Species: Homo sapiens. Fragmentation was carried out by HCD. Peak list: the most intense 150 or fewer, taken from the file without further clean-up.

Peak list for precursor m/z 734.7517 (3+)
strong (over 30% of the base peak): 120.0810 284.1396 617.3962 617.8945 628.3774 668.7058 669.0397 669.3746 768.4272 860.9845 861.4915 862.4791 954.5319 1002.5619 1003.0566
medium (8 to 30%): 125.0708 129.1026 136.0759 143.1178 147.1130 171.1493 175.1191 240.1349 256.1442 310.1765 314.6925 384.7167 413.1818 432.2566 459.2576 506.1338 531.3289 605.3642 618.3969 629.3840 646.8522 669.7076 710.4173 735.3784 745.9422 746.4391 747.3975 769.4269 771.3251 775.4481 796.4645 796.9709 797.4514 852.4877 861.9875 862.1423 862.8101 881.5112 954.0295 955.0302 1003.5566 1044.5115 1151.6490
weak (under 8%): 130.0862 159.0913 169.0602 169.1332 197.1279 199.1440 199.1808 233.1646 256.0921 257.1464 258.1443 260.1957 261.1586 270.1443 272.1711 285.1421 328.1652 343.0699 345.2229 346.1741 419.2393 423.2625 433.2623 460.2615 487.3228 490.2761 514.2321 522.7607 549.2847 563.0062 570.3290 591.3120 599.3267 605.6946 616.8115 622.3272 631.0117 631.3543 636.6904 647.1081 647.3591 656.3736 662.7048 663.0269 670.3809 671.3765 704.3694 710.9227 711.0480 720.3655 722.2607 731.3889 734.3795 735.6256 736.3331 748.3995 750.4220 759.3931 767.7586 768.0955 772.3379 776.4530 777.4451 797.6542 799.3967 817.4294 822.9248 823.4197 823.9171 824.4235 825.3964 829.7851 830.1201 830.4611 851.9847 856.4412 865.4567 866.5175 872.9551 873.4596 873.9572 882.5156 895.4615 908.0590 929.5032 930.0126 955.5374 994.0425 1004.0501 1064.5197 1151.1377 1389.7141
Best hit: VVPWETAADVRLHLQQVLK
Estimated probability: 99%
Modifications: none
Molecular formula: C101H164N28O27
Intensity explained: 47%
Bond coverage: 10 of 18
Source protein: Phosphoethanolamine/phosphocholine phosphatase (PHOSPHO1, Q8TCT1)
Position in protein: 247-265
Protein's organism: Homo sapiens
Observed mass: 2201.233 Da
Residues whose order the peaks leave open: A8-D9, V10-Q15, Q16-V17
Assigned peaks: 129.1026: y1-H2O, 130.0862: y1-NH3, 147.1130: y1, 159.0913: imm. W, 171.1493: a2, 199.1440: b2, 260.1957: y2, 487.3228: y4, 617.3962: y10^2, 617.8945: y10^2 isotope, 618.3969: y10^2 2nd isotope, 668.7058: y17^3, 669.0397: y17^3 isotope, 669.3746: y17^3 2nd isotope, 669.7076: y17^3 3rd isotope, 710.4173: y12^2, 710.9227: y12^2 isotope, 745.9422: y13^2, 746.4391: y13^2 isotope, 796.4645: y14^2, 796.9709: y14^2 isotope, 851.9847: y15-H2O^2, 852.4877: y15-NH3^2, 860.9845: y15^2, 861.4915: y15^2 isotope, 861.9875: y15^2 2nd isotope, 954.0295: y16^2, 954.5319: y16^2 isotope, 955.0302: y16^2 2nd isotope, 955.5374: y16^2 3rd isotope, 994.0425: y17-NH3^2, 1002.5619: y17^2, 1003.0566: y17^2 isotope, 1003.5566: y17^2 2nd isotope, 1004.0501: y17^2 3rd isotope